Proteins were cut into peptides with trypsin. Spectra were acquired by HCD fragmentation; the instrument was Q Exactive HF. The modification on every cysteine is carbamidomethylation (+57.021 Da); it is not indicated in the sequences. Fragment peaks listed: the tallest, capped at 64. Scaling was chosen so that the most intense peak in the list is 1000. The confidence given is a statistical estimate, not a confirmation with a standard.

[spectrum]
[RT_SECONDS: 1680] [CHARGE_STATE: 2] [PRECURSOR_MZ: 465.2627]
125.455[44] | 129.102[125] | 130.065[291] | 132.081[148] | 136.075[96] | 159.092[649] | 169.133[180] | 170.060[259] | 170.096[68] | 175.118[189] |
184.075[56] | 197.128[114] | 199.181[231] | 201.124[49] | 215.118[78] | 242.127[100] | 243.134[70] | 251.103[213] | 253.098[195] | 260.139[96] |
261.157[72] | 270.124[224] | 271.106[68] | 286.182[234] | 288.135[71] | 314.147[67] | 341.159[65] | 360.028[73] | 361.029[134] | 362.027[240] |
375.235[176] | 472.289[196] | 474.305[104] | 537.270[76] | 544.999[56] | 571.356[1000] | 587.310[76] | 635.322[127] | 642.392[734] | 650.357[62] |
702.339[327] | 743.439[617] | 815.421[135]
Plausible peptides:
  WTAPVTVR (firm)
Chemical formula: C43H68N12O11
Error: -2.4 ppm
Share of listed intensity explained: 55%
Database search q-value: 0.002
Precursor neutral mass: 928.511 Da
Fragment ions: 159.09 (W immonium) | 169.13 (PV-28 internal) | 175.12 (y1) | 197.13 (PV internal) | 201.12 (VT internal) | 260.14 (a2) | 270.12 (b2-18) | 286.18 (y5^2) | 288.14 (b2) | 341.16 (b3-18) | 375.24 (y3) | 474.31 (y4) | 571.36 (y5) | 642.39 (y6) | 743.44 (y7)